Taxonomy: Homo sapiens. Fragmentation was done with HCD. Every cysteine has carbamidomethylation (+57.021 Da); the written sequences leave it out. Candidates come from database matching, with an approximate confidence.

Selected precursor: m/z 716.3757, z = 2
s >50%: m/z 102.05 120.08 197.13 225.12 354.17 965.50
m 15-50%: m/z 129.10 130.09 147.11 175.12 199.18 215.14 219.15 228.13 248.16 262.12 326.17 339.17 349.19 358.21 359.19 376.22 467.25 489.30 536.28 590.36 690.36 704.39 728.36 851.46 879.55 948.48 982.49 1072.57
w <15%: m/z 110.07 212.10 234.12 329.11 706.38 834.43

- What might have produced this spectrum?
  [Gln->pyro-Glu]-QLEINFNTLQTK
How sure: 99%

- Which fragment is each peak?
  102.05 = immonium E | 120.08 = immonium F | 129.10 = y1-H2O | 130.09 = y1-NH3 | 147.11 = y1 | 197.13 = a2 | 215.14 = int TL | 225.12 = b2 | 228.13 = int IN | 234.12 = int NF-CO | 248.16 = y2 | 262.12 = int NF | 326.17 = a3 | 354.17 = b3 | 358.21 = y3-H2O | 359.19 = y3-NH3 | 376.22 = y3 | 467.25 = b4 | 489.30 = y4 | 590.36 = y5 | 704.39 = y6 | 728.36 = b6 | 834.43 = y7-NH3 | 851.46 = y7 | 948.48 = y8-NH3 | 965.50 = y8

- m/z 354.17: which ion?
  The peak at m/z 354.17 belongs to b3, i.e. the first 3 residues (QLE), charge 1+.